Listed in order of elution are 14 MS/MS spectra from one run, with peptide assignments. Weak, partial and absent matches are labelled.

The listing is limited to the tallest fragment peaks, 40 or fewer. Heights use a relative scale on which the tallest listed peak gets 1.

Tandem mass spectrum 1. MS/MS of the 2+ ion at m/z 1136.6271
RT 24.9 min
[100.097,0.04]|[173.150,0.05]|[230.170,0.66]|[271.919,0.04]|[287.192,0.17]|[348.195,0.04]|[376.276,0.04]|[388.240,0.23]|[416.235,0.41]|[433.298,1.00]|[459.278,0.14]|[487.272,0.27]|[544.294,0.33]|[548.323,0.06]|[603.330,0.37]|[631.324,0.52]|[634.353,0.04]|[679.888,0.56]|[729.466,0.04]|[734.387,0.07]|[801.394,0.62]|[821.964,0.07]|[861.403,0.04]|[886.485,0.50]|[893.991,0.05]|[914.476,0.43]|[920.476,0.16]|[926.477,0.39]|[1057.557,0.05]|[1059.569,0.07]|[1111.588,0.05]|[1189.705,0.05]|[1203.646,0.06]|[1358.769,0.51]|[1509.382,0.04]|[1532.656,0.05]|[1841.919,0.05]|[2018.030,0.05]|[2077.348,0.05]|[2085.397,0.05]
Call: [+229.1629]-GEAGSP[+15.9949]GIP[+15.9949]GPK[+229.1629]GEDGK[+229.1629]
Probability: 0.70
Peak annotations: 230.170 -> cleaved tag | 287.192 -> b1 | 376.276 -> y1 | 388.240 -> a2 | 416.235 -> b2 | 433.298 -> y2 | 459.278 -> a3 | 487.272 -> b3 | 544.294 -> b4 | 548.323 -> y3 | 603.330 -> a5 | 631.324 -> b5 | 679.888 -> y9++ | 734.387 -> y5 | 801.394 -> b7 | 886.485 -> a8 | 914.476 -> b8 | 920.476 -> b15++ | 1358.769 -> y9

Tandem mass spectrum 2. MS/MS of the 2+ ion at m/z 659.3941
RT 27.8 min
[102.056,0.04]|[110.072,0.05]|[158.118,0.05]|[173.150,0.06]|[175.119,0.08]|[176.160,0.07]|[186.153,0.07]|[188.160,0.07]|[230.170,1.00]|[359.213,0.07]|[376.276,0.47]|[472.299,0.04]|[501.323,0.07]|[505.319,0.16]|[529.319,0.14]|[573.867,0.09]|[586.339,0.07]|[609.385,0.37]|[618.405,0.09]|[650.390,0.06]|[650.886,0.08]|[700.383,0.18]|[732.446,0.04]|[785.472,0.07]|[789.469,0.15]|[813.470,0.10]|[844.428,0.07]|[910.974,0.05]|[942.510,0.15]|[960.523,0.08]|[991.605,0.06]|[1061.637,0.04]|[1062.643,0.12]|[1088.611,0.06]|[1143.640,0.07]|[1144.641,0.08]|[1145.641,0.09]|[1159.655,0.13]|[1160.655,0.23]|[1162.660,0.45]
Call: [+229.1629]-AK[+100.0160]GNLEK[+229.1629]
Probability: 0.90
Mods: a TMT 6/10/11-plex tag on the N-terminus, succinylation on K2 and a TMT 6/10/11-plex tag on K7; Precursor mass error: +2.3 ppm; Order not fixed by the main ion series: A1-K2
Peak annotations: 102.056 -> Imm-E | 230.170 -> cleaved tag | 376.276 -> y1 | 501.323 -> a2 | 505.319 -> y2 | 529.319 -> b2 | 586.339 -> b3 | 618.405 -> y3 | 650.390 -> parent-H2O++ | 650.886 -> parent-NH3++ | 700.383 -> b4 | 732.446 -> y4 | 785.472 -> a5 | 789.469 -> y5 | 813.470 -> b5 | 942.510 -> b6

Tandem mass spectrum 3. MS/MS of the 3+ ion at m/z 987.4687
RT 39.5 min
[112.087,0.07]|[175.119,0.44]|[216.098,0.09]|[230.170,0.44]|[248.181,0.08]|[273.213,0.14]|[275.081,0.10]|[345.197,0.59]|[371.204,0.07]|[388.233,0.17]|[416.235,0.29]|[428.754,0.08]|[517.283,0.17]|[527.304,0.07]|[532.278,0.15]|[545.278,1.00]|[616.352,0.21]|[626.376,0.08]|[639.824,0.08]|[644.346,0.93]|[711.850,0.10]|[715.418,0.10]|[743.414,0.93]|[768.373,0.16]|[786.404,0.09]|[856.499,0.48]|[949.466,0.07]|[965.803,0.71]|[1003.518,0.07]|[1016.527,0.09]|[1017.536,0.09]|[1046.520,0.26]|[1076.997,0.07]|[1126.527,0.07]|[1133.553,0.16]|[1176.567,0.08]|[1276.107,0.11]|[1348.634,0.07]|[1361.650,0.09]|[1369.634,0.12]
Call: [+229.1629]-DAEVVLC[+57.0215]GGTESM[+15.9949]SQSPYC[+57.0215]VRNVR at M+1
Probability: 0.90
Mods: a TMT 6/10/11-plex tag on the N-terminus, carbamidomethylation on C7, oxidation on M13 and carbamidomethylation on C19; Order not fixed by the main ion series: G8-S14, Q15-S16, P17-R21, N22-V23
Peak annotations: 112.087 -> Imm-R-NH3 | 175.119 -> y1 | 216.098 -> internal SQ | 230.170 -> cleaved tag | 275.081 -> internal C[+57.0215]GG | 345.197 -> b1 | 371.204 -> y3-NH3 | 388.233 -> y3 | 416.235 -> b2 | 517.283 -> a3 | 527.304 -> y4-NH3 | 532.278 -> y8++ | 545.278 -> b3 | 616.352 -> a4 | 626.376 -> y5-NH3 | 639.824 -> y10++ | 644.346 -> b4 | 715.418 -> a5 | 743.414 -> b5 | 786.404 -> y6-NH3 | 856.499 -> b6 | 949.466 -> y7-NH3 | 965.803 -> parent-CH4SO+++ | 1016.527 -> b7 | 1017.536 -> b7 isotope | 1046.520 -> y8-NH3 | 1133.553 -> y9-NH3 | 1348.634 -> y11-NH3

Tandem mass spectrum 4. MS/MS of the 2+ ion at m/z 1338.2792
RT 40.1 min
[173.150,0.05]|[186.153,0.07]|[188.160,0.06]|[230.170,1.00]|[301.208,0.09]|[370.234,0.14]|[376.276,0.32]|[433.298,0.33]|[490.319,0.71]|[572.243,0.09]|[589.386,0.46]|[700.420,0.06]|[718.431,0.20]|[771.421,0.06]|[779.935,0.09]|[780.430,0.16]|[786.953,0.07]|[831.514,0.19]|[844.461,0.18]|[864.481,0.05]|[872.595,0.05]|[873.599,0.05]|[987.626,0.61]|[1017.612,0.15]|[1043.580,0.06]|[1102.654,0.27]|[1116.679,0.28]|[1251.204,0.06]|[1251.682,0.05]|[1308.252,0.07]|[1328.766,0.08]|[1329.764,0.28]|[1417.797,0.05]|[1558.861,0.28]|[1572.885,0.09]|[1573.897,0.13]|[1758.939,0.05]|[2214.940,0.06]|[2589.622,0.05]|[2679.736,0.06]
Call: [+229.1629]-ATLK[+229.1629]DDRGQDVSVLEVGGK[+229.1629] at M+1
Probability: 0.99
Mods: a TMT 6/10/11-plex tag on the N-terminus, a TMT 6/10/11-plex tag on K4 and a TMT 6/10/11-plex tag on K19; Order not fixed by the main ion series: T2-K4, R7-D10, S12-V13
Peak annotations: 230.170 -> cleaved tag | 301.208 -> b1 | 376.276 -> y1 | 433.298 -> y2 | 490.319 -> y3 | 589.386 -> y4 | 700.420 -> y5-H2O | 718.431 -> y5 | 771.421 -> b10-NH3++ | 779.935 -> b10++ | 780.430 -> b10++ isotope | 786.953 -> y13++ | 831.514 -> y6 | 844.461 -> y14++ | 864.481 -> b12-NH3++ | 872.595 -> b4 | 873.599 -> b4 isotope | 987.626 -> b5 | 1017.612 -> y8 | 1043.580 -> b15++ | 1102.654 -> b6 | 1116.679 -> y9 | 1328.766 -> parent-H2O++ | 1558.861 -> b10 | 1572.885 -> y13 | 1573.897 -> y13 isotope

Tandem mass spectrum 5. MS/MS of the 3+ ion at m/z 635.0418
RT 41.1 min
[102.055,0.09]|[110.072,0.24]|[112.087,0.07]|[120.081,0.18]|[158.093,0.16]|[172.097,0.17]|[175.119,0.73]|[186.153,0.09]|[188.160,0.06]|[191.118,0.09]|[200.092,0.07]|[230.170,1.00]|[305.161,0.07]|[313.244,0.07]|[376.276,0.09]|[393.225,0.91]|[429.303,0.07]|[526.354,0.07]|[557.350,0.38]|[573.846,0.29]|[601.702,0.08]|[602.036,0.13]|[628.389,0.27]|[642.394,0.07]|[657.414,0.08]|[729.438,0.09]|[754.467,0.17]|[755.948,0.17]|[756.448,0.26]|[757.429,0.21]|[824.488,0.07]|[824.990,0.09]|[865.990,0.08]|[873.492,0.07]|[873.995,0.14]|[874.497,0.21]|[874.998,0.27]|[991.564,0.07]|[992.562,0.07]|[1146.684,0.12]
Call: [+229.1629]-VK[+100.0160]AEPAK[+229.1629]IDAFR
Probability: 0.40
Peak annotations: 102.055 -> Imm-E | 112.087 -> Imm-R-NH3 | 120.081 -> Imm-F | 158.093 -> y1-NH3 | 175.119 -> y1 | 230.170 -> cleaved tag | 305.161 -> y2-NH3 | 393.225 -> y3 | 429.303 -> internal AK[+229.1629] | 526.354 -> internal PAK[+229.1629] | 557.350 -> b2 | 573.846 -> y8++ | 628.389 -> b3 | 657.414 -> internal AK[+229.1629]ID | 729.438 -> a4 | 754.467 -> internal PAK[+229.1629]ID | 755.948 -> b9++ | 756.448 -> b9++ isotope | 757.429 -> b4 | 1146.684 -> y8

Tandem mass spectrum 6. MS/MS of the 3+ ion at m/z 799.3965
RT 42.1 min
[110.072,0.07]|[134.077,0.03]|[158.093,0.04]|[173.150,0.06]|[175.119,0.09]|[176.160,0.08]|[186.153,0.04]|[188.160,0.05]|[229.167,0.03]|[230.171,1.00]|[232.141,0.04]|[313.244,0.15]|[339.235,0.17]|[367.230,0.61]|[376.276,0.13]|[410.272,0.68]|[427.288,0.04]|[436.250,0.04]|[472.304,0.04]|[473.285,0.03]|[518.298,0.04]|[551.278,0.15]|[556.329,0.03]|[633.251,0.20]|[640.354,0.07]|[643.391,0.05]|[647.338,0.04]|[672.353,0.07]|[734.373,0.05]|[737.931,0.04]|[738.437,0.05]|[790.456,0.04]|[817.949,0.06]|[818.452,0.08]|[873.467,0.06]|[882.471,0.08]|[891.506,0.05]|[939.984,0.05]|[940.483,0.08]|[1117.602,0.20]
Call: [+229.1629]-HC[+47.9847]DEC[+57.0215]K[+229.1629]PETFGLQLGR
Probability: 0.90
Mods: a TMT 6/10/11-plex tag on the N-terminus, trioxidation on C2, carbamidomethylation on C5 and a TMT 6/10/11-plex tag on K6; Precursor mass error: +0.4 ppm; Order not fixed by the main ion series: P7-E8, G11-L12, Q13-L14
Peak annotations: 110.072 -> Imm-H | 158.093 -> y1-NH3 | 175.119 -> y1 | 230.171 -> cleaved tag | 232.141 -> y2 | 339.235 -> a1 | 367.230 -> b1 | 473.285 -> y4 | 633.251 -> b3 | 643.391 -> y6 | 647.338 -> internal EC[+57.0215]K[+229.1629] | 737.931 -> y11++ | 738.437 -> y11++ isotope | 790.456 -> y7 | 817.949 -> y12++ | 818.452 -> y12++ isotope | 873.467 -> y13-H2O++ | 882.471 -> y13++ | 891.506 -> y8 | 939.984 -> y14++ | 940.483 -> y14++ isotope | 1117.602 -> y10

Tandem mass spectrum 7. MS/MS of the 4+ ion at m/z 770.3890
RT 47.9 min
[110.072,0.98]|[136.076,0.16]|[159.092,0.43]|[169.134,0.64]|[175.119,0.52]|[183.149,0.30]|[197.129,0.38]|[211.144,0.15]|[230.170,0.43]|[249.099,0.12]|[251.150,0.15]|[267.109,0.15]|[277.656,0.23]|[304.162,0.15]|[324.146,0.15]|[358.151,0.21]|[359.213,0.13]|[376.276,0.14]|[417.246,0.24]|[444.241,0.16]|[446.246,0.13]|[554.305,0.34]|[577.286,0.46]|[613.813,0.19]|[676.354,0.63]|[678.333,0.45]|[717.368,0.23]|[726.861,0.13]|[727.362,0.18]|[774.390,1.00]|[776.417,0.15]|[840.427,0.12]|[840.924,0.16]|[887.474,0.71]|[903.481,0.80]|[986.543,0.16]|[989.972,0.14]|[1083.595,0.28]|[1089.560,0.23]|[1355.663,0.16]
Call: [+229.1629]-ESMVVQWHEPINN[+0.9840]GGSPVIGYHLER
Probability: 0.80
Other candidates: [+229.1629]-ESMVVQWHEPIN[+0.9840]NGGSPVIGYHLER (prob. 0.15)
Peak annotations under the best match: 110.072 -> Imm-H | 136.076 -> Imm-Y | 159.092 -> Imm-W | 169.134 -> internal PV-CO | 175.119 -> y1 | 183.149 -> internal PI-CO | 197.129 -> internal PV | 211.144 -> internal PI | 230.170 -> cleaved tag | 249.099 -> internal HE-H2O | 251.150 -> internal HL | 267.109 -> internal HE | 277.656 -> y4++ | 304.162 -> y2 | 324.146 -> internal WH | 358.151 -> internal GYH | 359.213 -> b1 | 417.246 -> y3 | 444.241 -> y7++ | 446.246 -> b2 | 554.305 -> y4 | 577.286 -> b3 | 613.813 -> b8++ | 676.354 -> b4 | 678.333 -> b9++ | 717.368 -> y5 | 726.861 -> b10++ | 727.362 -> b10++ isotope | 774.390 -> y6 | 840.427 -> b12++ | 840.924 -> b12++ isotope | 887.474 -> y7 | 903.481 -> b6 | 986.543 -> y8 | 989.972 -> b16-NH3++ | 1083.595 -> y9 | 1089.560 -> b7 | 1355.663 -> b9

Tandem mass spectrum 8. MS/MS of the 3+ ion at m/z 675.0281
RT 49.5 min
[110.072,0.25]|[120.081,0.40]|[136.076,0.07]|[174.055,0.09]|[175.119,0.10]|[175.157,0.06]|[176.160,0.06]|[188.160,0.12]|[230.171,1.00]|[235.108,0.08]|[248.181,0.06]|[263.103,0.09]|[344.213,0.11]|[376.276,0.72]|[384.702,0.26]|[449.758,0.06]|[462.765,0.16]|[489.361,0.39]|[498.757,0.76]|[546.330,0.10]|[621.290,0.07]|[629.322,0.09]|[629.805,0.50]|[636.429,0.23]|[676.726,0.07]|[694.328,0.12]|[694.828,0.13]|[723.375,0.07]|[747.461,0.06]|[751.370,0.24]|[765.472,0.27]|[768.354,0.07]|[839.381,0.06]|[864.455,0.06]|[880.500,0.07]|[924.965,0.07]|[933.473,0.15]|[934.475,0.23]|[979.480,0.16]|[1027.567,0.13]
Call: [+229.1629]-NND[-18.0106]GRIDFDEFLK[+229.1629]
Probability: 0.85
Mods: a TMT 6/10/11-plex tag on the N-terminus, dehydration on D3 and a TMT 6/10/11-plex tag on K13; Precursor mass error: +2.4 ppm; Order not fixed by the main ion series: N2-R5, I6-D7
Peak annotations: 120.081 -> Imm-F | 230.171 -> cleaved tag | 235.108 -> internal DF-CO | 263.103 -> internal DF | 344.213 -> b1 | 376.276 -> y1 | 384.702 -> b5++ | 489.361 -> y2 | 498.757 -> b7++ | 621.290 -> b9-NH3++ | 629.805 -> b9++ | 636.429 -> y3 | 694.328 -> b10++ | 694.828 -> b10++ isotope | 747.461 -> y4-H2O | 751.370 -> b5-NH3 | 765.472 -> y4 | 864.455 -> b6-NH3 | 880.500 -> y5 | 979.480 -> b7-NH3 | 1027.567 -> y6

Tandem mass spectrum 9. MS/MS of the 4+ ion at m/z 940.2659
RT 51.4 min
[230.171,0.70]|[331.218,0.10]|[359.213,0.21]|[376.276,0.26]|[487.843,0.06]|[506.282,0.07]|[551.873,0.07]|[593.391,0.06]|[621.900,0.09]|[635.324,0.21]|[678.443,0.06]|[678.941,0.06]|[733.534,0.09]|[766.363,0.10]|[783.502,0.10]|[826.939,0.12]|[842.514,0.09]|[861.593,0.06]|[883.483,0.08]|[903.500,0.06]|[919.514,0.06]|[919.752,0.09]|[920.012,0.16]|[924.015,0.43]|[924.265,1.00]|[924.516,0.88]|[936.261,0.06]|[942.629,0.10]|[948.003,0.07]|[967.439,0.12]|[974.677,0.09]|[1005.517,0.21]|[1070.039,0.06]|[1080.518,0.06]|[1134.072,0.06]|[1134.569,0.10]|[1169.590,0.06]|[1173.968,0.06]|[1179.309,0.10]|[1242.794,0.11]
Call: [+229.1629]-EFEMSNLQSK[+229.1629]IEDEQALGM[+15.9949]QLQK[+229.1629]K[+229.1629] at M+1
Probability: 0.99
Mods: a TMT 6/10/11-plex tag on the N-terminus, a TMT 6/10/11-plex tag on K10, oxidation on M19, a TMT 6/10/11-plex tag on K23 and a TMT 6/10/11-plex tag on K24; Order not fixed by the main ion series: S5-N6, Q8-K10, L17-M19
Peak annotations: 230.171 -> cleaved tag | 331.218 -> a1 | 359.213 -> b1 | 376.276 -> y1 | 487.843 -> y4++ | 506.282 -> b2 | 551.873 -> y5++ | 635.324 -> b3 | 733.534 -> y2 | 766.363 -> b4 | 826.939 -> b10++ | 861.593 -> y3 | 883.483 -> b11++ | 924.015 -> parent-CH4SO++++ | 924.265 -> parent-CH4SO++++ isotope | 924.516 -> parent-CH4SO++++ 2nd isotope | 948.003 -> b12++ | 967.439 -> b6 | 974.677 -> y4 | 1005.517 -> b13++ | 1070.039 -> b14++ | 1080.518 -> b7 | 1134.072 -> b15++ | 1134.569 -> b15++ isotope | 1169.590 -> b16++ | 1242.794 -> y7-CH4SO

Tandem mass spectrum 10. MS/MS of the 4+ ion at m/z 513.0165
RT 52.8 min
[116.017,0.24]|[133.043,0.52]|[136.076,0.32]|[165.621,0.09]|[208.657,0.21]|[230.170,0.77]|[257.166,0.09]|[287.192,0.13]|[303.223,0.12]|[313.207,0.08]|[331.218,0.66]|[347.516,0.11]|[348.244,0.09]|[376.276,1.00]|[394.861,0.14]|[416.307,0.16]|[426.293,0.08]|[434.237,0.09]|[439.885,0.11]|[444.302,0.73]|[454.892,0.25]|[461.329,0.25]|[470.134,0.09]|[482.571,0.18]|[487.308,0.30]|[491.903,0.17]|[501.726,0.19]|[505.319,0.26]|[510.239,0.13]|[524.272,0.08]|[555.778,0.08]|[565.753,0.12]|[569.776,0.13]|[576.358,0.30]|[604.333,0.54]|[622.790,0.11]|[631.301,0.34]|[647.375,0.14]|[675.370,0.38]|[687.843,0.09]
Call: [+229.1629]-TIC[+57.0215]AILENYQAEK[+229.1629] with a calcium ion in place of two protons (+37.947 Da); the site is not settled
Probability: 0.90
Peak annotations: 133.043 -> Imm-C(cam) | 136.076 -> Imm-Y | 230.170 -> cleaved tag | 303.223 -> a1 | 331.218 -> b1 | 376.276 -> y1 | 416.307 -> a2 | 426.293 -> b2-H2O | 444.302 -> b2 | 487.308 -> y2-H2O | 505.319 -> y2 | 565.753 -> y7-H2O++ | 576.358 -> y3 | 604.333 -> b3 | 622.790 -> y8-NH3++ | 631.301 -> y8++ | 647.375 -> a4 | 675.370 -> b4 | 687.843 -> y9++

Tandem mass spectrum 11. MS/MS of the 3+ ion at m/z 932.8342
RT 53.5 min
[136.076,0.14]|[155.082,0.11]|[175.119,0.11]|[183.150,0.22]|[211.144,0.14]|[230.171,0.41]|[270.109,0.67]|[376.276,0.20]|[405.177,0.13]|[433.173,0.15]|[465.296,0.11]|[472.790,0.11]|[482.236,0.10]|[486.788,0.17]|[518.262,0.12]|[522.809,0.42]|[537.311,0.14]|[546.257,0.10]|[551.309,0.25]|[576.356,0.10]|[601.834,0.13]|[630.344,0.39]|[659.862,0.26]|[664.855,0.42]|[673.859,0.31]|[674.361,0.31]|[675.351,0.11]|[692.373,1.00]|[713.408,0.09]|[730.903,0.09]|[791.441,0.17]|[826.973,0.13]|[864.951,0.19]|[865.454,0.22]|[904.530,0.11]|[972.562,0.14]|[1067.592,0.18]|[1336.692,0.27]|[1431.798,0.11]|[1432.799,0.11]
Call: [+229.1629]-RSLLSGEETGSLPGN[+0.9840]YLVPIYSGR at M+1
Probability: 0.90
Mods: a TMT 6/10/11-plex tag on the N-terminus and deamidation on N15; Order not fixed by the main ion series: R1-E7, P13-N15, P19-I20, Y21-G23
Peak annotations: 136.076 -> Imm-Y | 155.082 -> internal PG | 175.119 -> y1 | 183.150 -> internal LP-CO | 211.144 -> internal LP | 230.171 -> cleaved tag | 270.109 -> internal PGN[+0.9840] | 433.173 -> internal PGN[+0.9840]Y | 482.236 -> y4 | 486.788 -> b7++ | 518.262 -> internal PIYSG | 546.257 -> internal PGN[+0.9840]YL | 551.309 -> b8++ | 601.834 -> b9++ | 630.344 -> b10++ | 664.855 -> b11-H2O++ | 673.859 -> b11++ | 674.361 -> y6-H2O | 675.351 -> y6-NH3 | 692.373 -> y6 | 791.441 -> y7 | 864.951 -> b15++ | 865.454 -> b15++ isotope | 904.530 -> y8 | 972.562 -> b7 | 1067.592 -> y9 | 1336.692 -> y12

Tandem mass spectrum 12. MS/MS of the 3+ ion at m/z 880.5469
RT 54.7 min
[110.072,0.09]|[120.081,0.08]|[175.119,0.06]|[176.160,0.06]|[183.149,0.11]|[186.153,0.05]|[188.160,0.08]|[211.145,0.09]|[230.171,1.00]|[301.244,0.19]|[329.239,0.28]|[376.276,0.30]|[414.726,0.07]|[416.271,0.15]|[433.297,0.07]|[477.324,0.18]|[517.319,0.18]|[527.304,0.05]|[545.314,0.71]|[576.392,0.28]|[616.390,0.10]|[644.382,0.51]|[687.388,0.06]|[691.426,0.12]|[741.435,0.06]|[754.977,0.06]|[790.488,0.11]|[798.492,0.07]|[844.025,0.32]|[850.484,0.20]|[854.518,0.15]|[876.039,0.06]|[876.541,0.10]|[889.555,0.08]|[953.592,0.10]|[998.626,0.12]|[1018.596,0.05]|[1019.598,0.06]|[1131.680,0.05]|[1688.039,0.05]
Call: [+229.1629]-VSEVPLVPTK[+229.1629]LEVVDVTK[+229.1629]
Probability: 0.99
Mods: a TMT 6/10/11-plex tag on the N-terminus, a TMT 6/10/11-plex tag on K10 and a TMT 6/10/11-plex tag on K18; Precursor mass error: +2.2 ppm; Specificity: one end was not made by the enzyme; Order not fixed by the main ion series: P8-K10
Peak annotations: 183.149 -> internal PL-CO | 211.145 -> internal PL | 230.171 -> cleaved tag | 301.244 -> a1 | 329.239 -> b1 | 376.276 -> y1 | 416.271 -> b2 | 477.324 -> y2 | 517.319 -> a3 | 527.304 -> b3-H2O | 545.314 -> b3 | 576.392 -> y3 | 616.390 -> a4 | 644.382 -> b4 | 691.426 -> y4 | 741.435 -> b5 | 754.977 -> b10++ | 790.488 -> y5 | 798.492 -> internal PTK[+229.1629]LE | 844.025 -> y11++ | 854.518 -> b6 | 876.039 -> b12++ | 876.541 -> b12++ isotope | 889.555 -> y6 | 953.592 -> b7 | 998.626 -> y14++ | 1018.596 -> y7 | 1019.598 -> y7 isotope | 1131.680 -> y8

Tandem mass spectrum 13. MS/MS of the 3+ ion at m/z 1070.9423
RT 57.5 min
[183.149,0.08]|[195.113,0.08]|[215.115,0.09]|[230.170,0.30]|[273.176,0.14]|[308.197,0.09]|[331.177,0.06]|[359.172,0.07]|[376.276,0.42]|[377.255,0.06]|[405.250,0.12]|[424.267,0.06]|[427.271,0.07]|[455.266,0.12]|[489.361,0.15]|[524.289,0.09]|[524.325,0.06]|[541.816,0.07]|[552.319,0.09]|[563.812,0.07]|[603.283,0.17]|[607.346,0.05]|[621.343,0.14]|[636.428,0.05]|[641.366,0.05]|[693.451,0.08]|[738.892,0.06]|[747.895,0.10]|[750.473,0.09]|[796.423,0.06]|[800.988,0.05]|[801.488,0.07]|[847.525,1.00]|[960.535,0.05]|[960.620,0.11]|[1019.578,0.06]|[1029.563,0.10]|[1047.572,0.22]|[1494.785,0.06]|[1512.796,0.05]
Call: [+229.1629]-EEDK[+229.1629]SPPPSSPPPLFSVIPGGFIK[+229.1629] at M+1
Probability: 0.99
Mods: a TMT 6/10/11-plex tag on the N-terminus, a TMT 6/10/11-plex tag on K4 and a TMT 6/10/11-plex tag on K24; Order not fixed by the main ion series: E1-D3, P8-S10, P12-I18
Peak annotations: 195.113 -> internal PP | 230.170 -> cleaved tag | 308.197 -> internal PPL | 359.172 -> internal PGGF | 376.276 -> y1 | 405.250 -> internal PPPL | 424.267 -> y6++ | 455.266 -> internal PPLF | 489.361 -> y2 | 524.289 -> b5++ | 552.319 -> internal PPPLF | 563.812 -> b6-H2O++ | 603.283 -> b3 | 621.343 -> b7++ | 636.428 -> y3 | 641.366 -> internal PPLFSV | 693.451 -> y4 | 747.895 -> b10-H2O++ | 750.473 -> y5 | 796.423 -> b11-H2O++ | 800.988 -> y13++ | 801.488 -> y13++ isotope | 847.525 -> y6 | 960.535 -> b4 | 1019.578 -> a5 | 1029.563 -> b5-H2O | 1047.572 -> b5 | 1494.785 -> b10-H2O | 1512.796 -> b10

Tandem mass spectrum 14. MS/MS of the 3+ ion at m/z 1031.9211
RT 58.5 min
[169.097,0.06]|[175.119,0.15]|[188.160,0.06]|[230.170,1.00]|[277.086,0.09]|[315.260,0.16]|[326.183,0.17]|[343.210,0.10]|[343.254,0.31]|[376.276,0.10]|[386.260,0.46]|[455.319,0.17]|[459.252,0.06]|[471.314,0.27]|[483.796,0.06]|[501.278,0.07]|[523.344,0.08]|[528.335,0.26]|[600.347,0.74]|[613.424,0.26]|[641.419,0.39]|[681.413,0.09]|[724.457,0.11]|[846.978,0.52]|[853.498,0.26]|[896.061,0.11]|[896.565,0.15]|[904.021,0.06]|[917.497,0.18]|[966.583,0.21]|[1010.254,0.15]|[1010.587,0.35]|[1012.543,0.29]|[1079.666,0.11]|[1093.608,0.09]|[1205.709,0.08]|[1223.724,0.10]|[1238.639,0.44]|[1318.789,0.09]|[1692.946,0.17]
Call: [+229.1629]-LQGIM[+15.9949]ELLGSIPK[+229.1629]PEPVTDVSAPAR at M+1
Probability: 0.99
Mods: a TMT 6/10/11-plex tag on the N-terminus, oxidation on M5 and a TMT 6/10/11-plex tag on K13; Order not fixed by the main ion series: M5-E6, L7-I11, P12-K13, P14-E15, P16-D19, S21-A22, P23-A24
Peak annotations: 169.097 -> internal AP | 175.119 -> y1 | 230.170 -> cleaved tag | 277.086 -> internal M[+15.9949]E | 315.260 -> a1 | 326.183 -> y3-NH3 | 343.210 -> y3 | 343.254 -> b1 | 455.319 -> internal PK[+229.1629] | 471.314 -> b2 | 501.278 -> y5 | 528.335 -> b3 | 600.347 -> y6 | 613.424 -> a4 | 641.419 -> b4 | 681.413 -> internal PK[+229.1629]PE | 724.457 -> b5-CH4SO | 846.978 -> y14++ | 853.498 -> b6-CH4SO | 917.497 -> b6 | 966.583 -> b7-CH4SO | 1010.254 -> parent-CH4SO+++ | 1010.587 -> parent-CH4SO+++ isotope | 1012.543 -> y10 | 1079.666 -> b8-CH4SO | 1223.724 -> b10-CH4SO | 1238.639 -> y12 | 1692.946 -> y14

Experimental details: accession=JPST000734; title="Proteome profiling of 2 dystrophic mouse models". The biological material was derived from Mus musculus. The sample: strain: C57BL/6 background; material: tibialis anterior muscle; health: mixed: healthy and Duchenne muscular dystrophy models; time: 16 weeks of age; multiplexed genotypes: wild type, mdx, mdx52 (3 mice each); fraction: IEF fraction 59. Protein cleavage by trypsin. The measurements used Q Exactive as the mass spectrometer and HCD for fragmentation.